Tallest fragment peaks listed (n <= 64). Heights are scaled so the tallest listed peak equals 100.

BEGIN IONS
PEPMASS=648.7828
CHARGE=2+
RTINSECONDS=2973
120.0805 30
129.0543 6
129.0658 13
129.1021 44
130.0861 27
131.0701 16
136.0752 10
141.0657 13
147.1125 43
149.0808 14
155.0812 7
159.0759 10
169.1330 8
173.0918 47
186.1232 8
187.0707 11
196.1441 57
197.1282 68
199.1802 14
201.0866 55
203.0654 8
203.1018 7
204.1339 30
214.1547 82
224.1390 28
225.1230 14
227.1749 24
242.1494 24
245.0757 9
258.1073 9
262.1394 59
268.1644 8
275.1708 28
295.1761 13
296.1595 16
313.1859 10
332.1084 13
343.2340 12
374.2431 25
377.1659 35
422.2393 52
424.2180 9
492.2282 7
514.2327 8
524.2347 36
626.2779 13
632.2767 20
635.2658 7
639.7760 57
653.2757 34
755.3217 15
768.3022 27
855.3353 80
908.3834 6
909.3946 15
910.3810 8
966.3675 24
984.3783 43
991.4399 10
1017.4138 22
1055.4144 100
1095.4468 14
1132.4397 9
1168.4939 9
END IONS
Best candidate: QLAESDEFDDK
How sure: 99%
Mods: none | Molecular formula: C54H81N13O24 | Calculated monoisotopic mass: 1295.5517 Da | Share of listed intensity explained: 66% | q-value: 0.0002 | Protein: Uncharacterized protein (AXG93_3506s1130, A0A176VKF2) | Residues: 591-601 | Observed mass: 1295.551 Da | Peptide ends: one end was not made by the enzyme | Stretches of unproven order: none
Assignments:
* 1055.4144 = y9
* 214.1547 = a2
* 855.3353 = y7
* 262.1394 = y2
* 639.7760 = precursor-H2O++
* 201.0866 = int AE
* 173.0918 = int AE-CO
* 129.1021 = y1-H2O
* 147.1125 = y1
* 984.3783 = y8
* 524.2347 = y4
* 377.1659 = y3
* 653.2757 = y5
* 120.0805 = imm F
* 224.1390 = b2-H2O
* 768.3022 = y6
* 130.0861 = y1-NH3
* 242.1494 = b2
* 966.3675 = y8-H2O
* 1017.4138 = b9-H2O
* 296.1595 = b3-NH3
* 755.3217 = b7-H2O
* 225.1230 = b2-NH3
* 332.1084 = int ESD
* 626.2779 = b6-H2O
* 295.1761 = b3-H2O
* 313.1859 = b3
* 245.0757 = int DE
* 424.2180 = b4-H2O
* 1168.4939 = y10
* 1132.4397 = b10-H2O
* 203.0654 = int SD
* 635.2658 = y5-H2O

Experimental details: Material from Marchantia polymorpha was analysed. The protein sample was treated with trypsin for digestion. Which instrument and fragmentation? Orbitrap Exploris 480 and HCD.